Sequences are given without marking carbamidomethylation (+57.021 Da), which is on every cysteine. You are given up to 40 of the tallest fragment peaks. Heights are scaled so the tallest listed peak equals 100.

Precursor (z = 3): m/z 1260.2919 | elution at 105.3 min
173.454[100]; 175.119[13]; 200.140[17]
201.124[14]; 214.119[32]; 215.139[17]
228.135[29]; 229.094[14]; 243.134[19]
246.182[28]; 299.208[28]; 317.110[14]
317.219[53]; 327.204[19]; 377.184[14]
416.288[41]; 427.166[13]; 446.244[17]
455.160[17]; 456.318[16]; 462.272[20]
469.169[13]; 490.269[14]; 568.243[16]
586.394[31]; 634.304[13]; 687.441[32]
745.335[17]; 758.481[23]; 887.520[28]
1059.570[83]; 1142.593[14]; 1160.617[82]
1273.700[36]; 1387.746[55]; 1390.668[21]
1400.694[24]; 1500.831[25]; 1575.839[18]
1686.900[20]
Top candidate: GVGIYTTNDNSLENTTLNNAGEINLTGDEATGLVAVK
Match probability: 0.90
Molecular formula: C159H260N44O62
Calculated mass: 3777.8545 Da
Precursor mass error: -0.2 ppm
Protein: Outer membrane autotransporter barrel domain protein (HMPREF0397_1639, D5REK4)
Residues: 2132-2168
Identified fragments: 1059.570: y11, 1160.617: y12, 1387.746: y14, 317.219: y3, 416.288: y4, 1273.700: y13, 214.119: b3, 687.441: y7, 586.394: y6, 228.135: int. LN, 299.208: y3-H2O, 246.182: y2, 887.520: y9, 1500.831: y15, 758.481: y8, 1686.900: y17, 462.272: a5, 243.134: int. LE, 327.204: b4, 200.140: int. LN-CO, 215.139: int. TL, 490.269: b5, 229.094: int. NN, 201.124: int. SL, 317.110: int. DNS

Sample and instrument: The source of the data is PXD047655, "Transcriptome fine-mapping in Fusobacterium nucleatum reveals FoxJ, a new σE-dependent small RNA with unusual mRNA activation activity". The sample material stems from Fusobacterium nucleatum subsp. nucleatum ATCC 23726. Sample conditions: strain: ATCC 23726; material: cells; genome: NZ_CP028109.1. The sample was digested using trypsin. Precursors were fragmented using HCD; instrument: Orbitrap Fusion.